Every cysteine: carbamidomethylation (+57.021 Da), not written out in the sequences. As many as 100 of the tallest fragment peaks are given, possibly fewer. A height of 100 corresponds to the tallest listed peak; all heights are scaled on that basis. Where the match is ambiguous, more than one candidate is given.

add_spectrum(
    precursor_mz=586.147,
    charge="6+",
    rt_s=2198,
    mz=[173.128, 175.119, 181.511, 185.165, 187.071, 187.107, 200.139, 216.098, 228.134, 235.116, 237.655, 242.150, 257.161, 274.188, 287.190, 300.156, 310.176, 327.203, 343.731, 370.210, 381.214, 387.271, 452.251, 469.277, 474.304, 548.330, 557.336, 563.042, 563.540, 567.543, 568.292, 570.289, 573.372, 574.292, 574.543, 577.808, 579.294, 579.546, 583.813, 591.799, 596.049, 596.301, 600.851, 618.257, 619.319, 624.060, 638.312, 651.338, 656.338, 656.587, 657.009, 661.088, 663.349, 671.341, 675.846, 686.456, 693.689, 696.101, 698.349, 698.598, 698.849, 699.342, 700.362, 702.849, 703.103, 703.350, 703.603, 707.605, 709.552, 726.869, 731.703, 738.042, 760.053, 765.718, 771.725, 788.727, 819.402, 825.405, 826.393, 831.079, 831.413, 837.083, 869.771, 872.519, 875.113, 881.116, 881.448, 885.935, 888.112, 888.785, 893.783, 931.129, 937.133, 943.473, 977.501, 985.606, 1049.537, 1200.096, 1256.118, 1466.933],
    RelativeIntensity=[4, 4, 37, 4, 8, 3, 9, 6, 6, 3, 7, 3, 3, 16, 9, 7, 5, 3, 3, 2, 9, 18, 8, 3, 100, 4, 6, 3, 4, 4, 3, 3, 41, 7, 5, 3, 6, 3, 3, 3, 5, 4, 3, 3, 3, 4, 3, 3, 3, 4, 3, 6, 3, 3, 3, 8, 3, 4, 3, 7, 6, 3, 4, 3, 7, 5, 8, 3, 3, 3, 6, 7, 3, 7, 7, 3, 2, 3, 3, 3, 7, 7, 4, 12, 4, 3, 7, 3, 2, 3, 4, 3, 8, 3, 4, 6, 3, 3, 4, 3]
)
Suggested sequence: QVVAAISSPDKAALKECAEQNTSQLGEIVSLVR
Match probability: 90%
Modifications: only the fixed ones; Calculated mass: 3510.8352 Da; Share of listed intensity explained: 51%; Organism: Chlamydomonas reinhardtii; Neutral mass: 3510.838 Da; Order taken from the database: Q1-V2, S7-E19, Q20-T22, G26-E27
Matched peaks: {"y_1 +R": 175.119, "y_2 +V": 274.188, "y_3 +L": 387.271, "y_4 +S": 474.304, "y_4(2+)": 237.655, "y_5 +V": 573.372, "y_5(2+)": 287.190, "y_6 +I": 686.456, "y_6(2+)": 343.731, "y_8 +GE": 872.519, "y_9 +L": 985.606, "y_10(2+) +Q": 557.336, "y_11(2+) +S": 600.851, "y_27(3+)": 977.501, "b_2 +QV": 228.134, "b_3 +V": 327.203, "b_5 +AA": 469.277, "b_19(3+)": 657.009, "b_23(2+)": 1200.096, "y_2-NH3": 257.161, "y_10-H2O(2+)": 548.330, "y_17-H2O(2+)": 943.473, "b_3-NH3": 310.176, "b_4-NH3": 381.214, "b_5-NH3": 452.251, "a_2": 200.139, "GE internal": 187.071, "VS internal": 187.107, "NT internal": 216.098, "QL internal": 242.150, "LGE internal": 300.156}

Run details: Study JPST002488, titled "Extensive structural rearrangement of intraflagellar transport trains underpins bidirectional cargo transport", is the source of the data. Sampled organism(s): Chlamydomonas reinhardtii. The sample: strain: CC-4422 (dhc1b-3, mt+); genotype: dhc1b-3 temperature-sensitive dynein-2 heavy chain mutant; material: cilia; treatment: 34 °C for 10 hours, in situ DSSO cross-linking; medium: Tris-acetate-phosphate (TAP); extract: DSSO cross-linked peptides, size exclusion chromatography fraction; fraction: SEC A4. The enzyme used for digestion was trypsin. The mass spectrometer was Orbitrap Eclipse.